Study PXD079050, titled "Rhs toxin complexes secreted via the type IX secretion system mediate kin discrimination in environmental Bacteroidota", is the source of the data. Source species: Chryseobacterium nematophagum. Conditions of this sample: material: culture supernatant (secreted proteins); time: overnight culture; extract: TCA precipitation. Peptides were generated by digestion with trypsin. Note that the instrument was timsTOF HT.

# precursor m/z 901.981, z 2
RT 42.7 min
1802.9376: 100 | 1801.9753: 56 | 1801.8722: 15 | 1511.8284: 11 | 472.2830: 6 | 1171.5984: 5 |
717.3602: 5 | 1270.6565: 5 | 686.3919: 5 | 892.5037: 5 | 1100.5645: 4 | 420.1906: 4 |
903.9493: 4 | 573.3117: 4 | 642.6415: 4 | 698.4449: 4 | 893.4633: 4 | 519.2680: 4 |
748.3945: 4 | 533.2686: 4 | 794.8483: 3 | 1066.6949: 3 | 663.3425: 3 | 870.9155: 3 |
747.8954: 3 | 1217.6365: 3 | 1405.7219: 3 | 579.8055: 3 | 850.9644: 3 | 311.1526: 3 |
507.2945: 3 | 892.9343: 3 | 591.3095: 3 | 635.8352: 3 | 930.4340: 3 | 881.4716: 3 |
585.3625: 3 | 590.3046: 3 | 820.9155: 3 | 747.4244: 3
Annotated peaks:
| m/z | ion |
|---|---|
| 686.3919 | y5 |
| 1100.5645 | y9 |
| 1171.5984 | y10 +A |
| 1270.6565 | y11 +V |
| 635.8352 | y11^2 |
| 1511.8284 | y13 +QI |
| 420.1906 | b3 +YQQ |
| 533.2686 | b4 +I |
| 747.8954 | y13-17^2 |
| 893.4633 | parent-17^2 |
| 1802.9376 | parent |
| 748.3945 | y13-17^2+i |
Possible peptides:
1) YQQIVADAIDKYTFK: strong
Modifications: none | Formula: C84H127N19O25 | Theoretical neutral mass: 1801.9251 Da | Protein: Polyprenyl synthetase family protein (D1631_14750, A0A3M7LCG0) | Protein positions: 7-21 | Observed mass: 1801.947 Da | Order not fixed by the main ion series: Y1-Q2, D7-D10, K11-K15